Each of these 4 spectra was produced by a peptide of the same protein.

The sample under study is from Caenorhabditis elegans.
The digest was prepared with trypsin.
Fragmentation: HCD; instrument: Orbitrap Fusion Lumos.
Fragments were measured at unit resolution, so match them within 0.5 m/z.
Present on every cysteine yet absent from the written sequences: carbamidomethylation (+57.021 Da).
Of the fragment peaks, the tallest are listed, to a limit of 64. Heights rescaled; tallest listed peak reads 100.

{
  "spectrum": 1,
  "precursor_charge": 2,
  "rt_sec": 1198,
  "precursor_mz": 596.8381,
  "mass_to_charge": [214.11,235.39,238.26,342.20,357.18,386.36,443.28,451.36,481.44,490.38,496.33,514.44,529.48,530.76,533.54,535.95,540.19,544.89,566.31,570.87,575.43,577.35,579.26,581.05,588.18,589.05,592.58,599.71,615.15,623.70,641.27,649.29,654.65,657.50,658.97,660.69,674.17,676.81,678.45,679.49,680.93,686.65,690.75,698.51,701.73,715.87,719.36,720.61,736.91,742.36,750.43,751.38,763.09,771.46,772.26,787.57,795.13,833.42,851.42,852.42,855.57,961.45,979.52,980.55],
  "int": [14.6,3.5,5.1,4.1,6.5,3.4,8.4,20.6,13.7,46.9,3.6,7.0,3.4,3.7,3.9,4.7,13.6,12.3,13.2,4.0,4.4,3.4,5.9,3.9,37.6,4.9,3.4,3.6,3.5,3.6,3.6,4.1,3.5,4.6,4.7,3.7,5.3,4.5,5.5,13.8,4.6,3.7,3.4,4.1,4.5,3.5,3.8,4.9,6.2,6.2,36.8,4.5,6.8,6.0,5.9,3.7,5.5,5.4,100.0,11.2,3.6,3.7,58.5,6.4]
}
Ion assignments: 451.36 y3, 566.31 y4, 679.49 y5, 750.43 y6, 851.42 y7, 979.52 y8, 490.38 y8^2, 540.19 y9^2, 214.11 b2, 342.20 b3, 443.28 b4, 514.44 b5, 742.36 b7, 855.57 b8, 833.42 y7-18, 481.44 y8-18^2, 496.33 b5-18, 588.18 parent-18^2, 751.38 y6 M+1, 852.42 y7 M+1, 980.55 y8 M+1
Suggested sequence: NVKTAIDLYR
Assignment confidence: confident

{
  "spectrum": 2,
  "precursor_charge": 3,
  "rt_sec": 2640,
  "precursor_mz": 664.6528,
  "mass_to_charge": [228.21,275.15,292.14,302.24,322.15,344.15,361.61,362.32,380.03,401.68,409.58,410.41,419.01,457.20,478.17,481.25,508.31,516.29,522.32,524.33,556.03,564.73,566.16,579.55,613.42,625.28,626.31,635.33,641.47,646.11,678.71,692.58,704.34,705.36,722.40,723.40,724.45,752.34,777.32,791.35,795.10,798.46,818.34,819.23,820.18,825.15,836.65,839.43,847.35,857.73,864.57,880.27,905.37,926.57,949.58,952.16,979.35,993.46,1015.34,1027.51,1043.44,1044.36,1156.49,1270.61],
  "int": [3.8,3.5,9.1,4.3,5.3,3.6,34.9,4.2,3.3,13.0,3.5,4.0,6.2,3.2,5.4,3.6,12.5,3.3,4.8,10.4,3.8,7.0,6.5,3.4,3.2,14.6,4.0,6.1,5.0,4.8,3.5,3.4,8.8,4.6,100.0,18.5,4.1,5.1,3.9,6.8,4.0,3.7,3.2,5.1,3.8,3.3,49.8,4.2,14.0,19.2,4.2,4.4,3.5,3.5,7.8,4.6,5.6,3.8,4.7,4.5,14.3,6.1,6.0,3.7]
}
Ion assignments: 524.33 y3, 625.28 y4, 722.40 y5, 836.65 y6, 949.58 y7, 292.14 b2, 478.17 b3, 641.47 b4, 1043.44 b7, 522.32 b7^2, 1156.49 b8, 1270.61 b9, 704.34 y5-18, 275.15 b2-17, 839.43 b6-18, 361.61 y5^2 or y2, 626.31 y4 M+1, 723.40 y5 M+1, 1044.36 b7 M+1
Suggested sequence: YKWYTDWLNPTYWR
Assignment confidence: confident

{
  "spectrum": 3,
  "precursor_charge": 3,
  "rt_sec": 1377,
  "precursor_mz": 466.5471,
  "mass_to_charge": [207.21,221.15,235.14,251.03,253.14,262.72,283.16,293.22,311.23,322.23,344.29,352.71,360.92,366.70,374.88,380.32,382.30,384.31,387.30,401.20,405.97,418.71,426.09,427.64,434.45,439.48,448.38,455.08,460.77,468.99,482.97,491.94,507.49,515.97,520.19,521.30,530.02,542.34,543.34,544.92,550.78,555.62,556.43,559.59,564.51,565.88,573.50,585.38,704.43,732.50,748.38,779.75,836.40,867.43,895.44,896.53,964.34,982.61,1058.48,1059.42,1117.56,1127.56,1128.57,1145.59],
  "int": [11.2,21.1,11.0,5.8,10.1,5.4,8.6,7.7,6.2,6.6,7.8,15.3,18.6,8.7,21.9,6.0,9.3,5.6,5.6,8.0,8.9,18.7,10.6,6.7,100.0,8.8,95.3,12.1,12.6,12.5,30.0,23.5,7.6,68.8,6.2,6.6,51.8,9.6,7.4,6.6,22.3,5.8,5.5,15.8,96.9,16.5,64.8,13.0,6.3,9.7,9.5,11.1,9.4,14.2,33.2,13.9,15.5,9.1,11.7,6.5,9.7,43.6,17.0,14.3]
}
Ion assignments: 253.14 y2, 221.15 b2, 585.38 b5, 293.22 b5^2, 748.38 b6, 374.88 b6^2, 895.44 b7, 448.38 b7^2, 1058.48 b8, 530.02 b8^2, 1145.59 b9, 573.50 b9^2, 235.14 y2-18, 322.23 y3-18, 544.92 y8-18^2, 439.48 b7-18^2, 1127.56 b9-18, 564.51 b9-18^2, 401.20 a4, 460.77 parent-18^3, 896.53 b7 M+1, 1059.42 b8 M+1, 1128.57 b9-18 M+1
Suggested sequence: YGAHRYFYSFS
Assignment confidence: fairly confident

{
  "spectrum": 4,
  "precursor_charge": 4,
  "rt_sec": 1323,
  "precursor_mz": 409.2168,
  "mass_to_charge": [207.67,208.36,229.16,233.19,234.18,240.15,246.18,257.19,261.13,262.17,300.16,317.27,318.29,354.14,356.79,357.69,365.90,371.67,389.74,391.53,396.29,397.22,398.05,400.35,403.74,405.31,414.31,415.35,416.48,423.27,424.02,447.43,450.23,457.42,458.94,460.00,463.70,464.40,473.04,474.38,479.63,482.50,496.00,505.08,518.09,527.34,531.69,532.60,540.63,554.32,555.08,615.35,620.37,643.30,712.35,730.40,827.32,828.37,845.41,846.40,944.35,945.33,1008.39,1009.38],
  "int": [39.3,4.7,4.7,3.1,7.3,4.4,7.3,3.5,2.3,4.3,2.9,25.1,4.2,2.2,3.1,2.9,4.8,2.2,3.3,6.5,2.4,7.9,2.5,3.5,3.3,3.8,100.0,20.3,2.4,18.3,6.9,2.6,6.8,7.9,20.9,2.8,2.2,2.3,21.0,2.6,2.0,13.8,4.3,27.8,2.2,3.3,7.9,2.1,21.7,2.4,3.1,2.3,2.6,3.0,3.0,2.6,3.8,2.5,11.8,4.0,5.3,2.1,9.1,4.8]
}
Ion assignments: 246.18 y2, 317.27 y3, 414.31 y4, 207.67 y4^2, 527.34 y5, 457.42 b4, 643.30 b5, 845.41 b7, 423.27 b7^2, 473.04 b8^2, 554.32 b9^2, 300.16 y3-17, 396.29 y4-18, 397.22 y4-17, 712.35 b6-18, 398.05 y4-17 M+1, 415.35 y4 M+1, 846.40 b7 M+1
Suggested sequence: RGKDWSDVYLPAAR
Assignment confidence: confident

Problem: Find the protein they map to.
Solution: Uncharacterized protein (tag-18, Q22508).

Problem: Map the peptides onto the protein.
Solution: YKWYTDWLNPTYWR (109-122), NVKTAIDLYR (146-155), RGKDWSDVYLPAAR (177-190), YGAHRYFYSFS (191-201).

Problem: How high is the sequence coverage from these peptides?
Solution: The sequence coverage is 49 of 201 residues, equal to 24%.